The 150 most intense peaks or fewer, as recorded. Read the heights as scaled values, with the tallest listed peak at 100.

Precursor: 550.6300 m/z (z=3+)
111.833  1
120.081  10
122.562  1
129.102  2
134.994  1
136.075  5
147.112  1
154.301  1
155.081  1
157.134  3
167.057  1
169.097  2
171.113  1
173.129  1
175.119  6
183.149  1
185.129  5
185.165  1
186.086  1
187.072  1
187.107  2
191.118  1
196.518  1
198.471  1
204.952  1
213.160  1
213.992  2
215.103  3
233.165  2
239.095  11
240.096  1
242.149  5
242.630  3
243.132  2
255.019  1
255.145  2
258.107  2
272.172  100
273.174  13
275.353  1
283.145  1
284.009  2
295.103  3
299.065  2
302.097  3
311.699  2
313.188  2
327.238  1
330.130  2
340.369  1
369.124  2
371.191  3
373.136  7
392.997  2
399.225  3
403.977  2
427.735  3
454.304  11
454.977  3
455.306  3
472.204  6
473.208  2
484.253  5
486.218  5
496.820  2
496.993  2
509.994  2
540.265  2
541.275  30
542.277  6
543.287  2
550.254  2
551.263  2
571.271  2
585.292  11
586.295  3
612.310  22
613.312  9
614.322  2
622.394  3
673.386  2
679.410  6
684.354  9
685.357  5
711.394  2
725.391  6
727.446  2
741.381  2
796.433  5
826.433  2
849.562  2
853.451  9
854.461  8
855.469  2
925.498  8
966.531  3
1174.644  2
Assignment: VDDAAIVLGALAGPDPR
Match confidence: fairly high
Intensity explained: 70%; Bonds covered: 13 of 16; Protein: Glutamyl-tRNA(Gln) amidotransferase subunit A, mitochondrial (QRSL1, Q9H0R6); Location: 237-253; Observed mass: 1648.868 Da; Order taken from the database: V1-D2, P14-D15
Labelled peaks:
m/z 175.119: y1
m/z 272.172: y2
m/z 484.253: y4
m/z 242.630: y4^2+
m/z 541.275: y5
m/z 612.310: y6
m/z 725.391: y7
m/z 796.433: y8
m/z 853.451: y9
m/z 966.531: y10
m/z 215.103: b2
m/z 330.130: b3
m/z 472.204: b5
m/z 585.292: b6
m/z 684.354: b7
m/z 925.498: b10
m/z 255.145: y2-17
m/z 187.107: a2
m/z 155.081: int(GP)
m/z 157.134: int(AI-28)
m/z 171.113: int(LG)
m/z 185.129: int(AI)
m/z 185.165: int(IV-28)
m/z 187.072: int(DA)
m/z 213.160: int(IV)
m/z 242.149: int(LGA)
m/z 258.107: int(DAA)
m/z 302.097: int(DDA)
m/z 313.188: int(GALA)
m/z 371.191: int(DAAI)
m/z 373.136: int(DDAA)
m/z 243.132: y4^2+ isotope
m/z 273.174: y2 isotope
m/z 473.208: b5 isotope
m/z 542.277: y5 isotope
m/z 586.295: b6 isotope
m/z 613.312: y6 isotope
m/z 685.357: b7 isotope
m/z 854.461: y9 isotope
m/z 855.469: y9 2nd isotope

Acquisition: The sample was taken from Homo sapiens. Fragmentation = HCD.